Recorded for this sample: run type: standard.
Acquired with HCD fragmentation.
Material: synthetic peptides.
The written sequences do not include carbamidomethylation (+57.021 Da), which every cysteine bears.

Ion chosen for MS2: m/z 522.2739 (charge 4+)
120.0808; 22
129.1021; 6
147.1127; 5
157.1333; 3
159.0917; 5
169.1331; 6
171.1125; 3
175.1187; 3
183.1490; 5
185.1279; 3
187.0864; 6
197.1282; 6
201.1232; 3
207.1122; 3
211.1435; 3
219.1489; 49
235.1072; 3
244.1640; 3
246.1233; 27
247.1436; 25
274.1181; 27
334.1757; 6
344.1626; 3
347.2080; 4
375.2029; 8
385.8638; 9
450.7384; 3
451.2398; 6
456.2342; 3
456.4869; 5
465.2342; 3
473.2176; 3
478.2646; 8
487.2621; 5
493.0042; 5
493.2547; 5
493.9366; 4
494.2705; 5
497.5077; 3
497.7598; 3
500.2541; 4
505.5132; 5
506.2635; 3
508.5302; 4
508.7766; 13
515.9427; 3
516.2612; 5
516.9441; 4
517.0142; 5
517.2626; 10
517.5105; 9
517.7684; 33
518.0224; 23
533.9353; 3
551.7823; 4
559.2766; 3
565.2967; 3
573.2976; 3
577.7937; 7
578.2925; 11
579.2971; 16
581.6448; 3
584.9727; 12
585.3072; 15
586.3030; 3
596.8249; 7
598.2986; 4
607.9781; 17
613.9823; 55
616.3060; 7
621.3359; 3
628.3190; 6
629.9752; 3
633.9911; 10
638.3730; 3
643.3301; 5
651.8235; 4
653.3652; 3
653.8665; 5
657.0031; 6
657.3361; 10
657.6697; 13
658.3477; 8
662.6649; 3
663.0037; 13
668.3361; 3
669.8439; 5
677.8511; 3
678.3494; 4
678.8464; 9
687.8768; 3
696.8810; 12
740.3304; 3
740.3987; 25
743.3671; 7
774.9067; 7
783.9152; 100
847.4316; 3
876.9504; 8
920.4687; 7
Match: VFSWSSSLTTHKAIHAGEK - very strong, 99%
Molecular formula: C94H144N26O28
Theoretical neutral mass: 2085.0643 Da
Mass error: +1.0 ppm
Matched intensity: 60%
Backbone bonds with an ion: 11 of 18
What each peak is: {"y15²⁺": 783.9152, "y17³⁺": 613.9823, "a2": 219.1489, "prec-H2O⁴⁺": 517.7684, "internal SW": 274.1181, "internal SW-CO": 246.1233, "b2": 247.1436, "y14²⁺": 740.3987, "prec-H2O⁴⁺ isotope": 518.0224, "imm. F": 120.0808, "b16³⁺": 585.3072, "y18³⁺": 663.0037, "y16³⁺": 584.9727, "y13²⁺": 696.8810, "y16²⁺": 876.9504, "y15-H2O²⁺": 774.9067, "y11²⁺": 596.8249, "y17²⁺": 920.4687, "y1-H2O": 129.1021, "b3": 334.1757, "y1": 147.1127, "y9-NH3²⁺": 487.2621, "y14³⁺ isotope": 494.2705, "imm. W": 159.0917, "y14³⁺": 493.9366, "y18⁴⁺": 497.5077, "internal AI-CO": 157.1333, "internal FS-CO": 207.1122, "internal FS": 235.1072, "b14³⁺": 515.9427, "y12²⁺": 653.3652, "y13-H2O²⁺": 687.8768, "internal SL": 201.1232, "internal AI": 185.1279, "y18⁴⁺ isotope": 497.7598}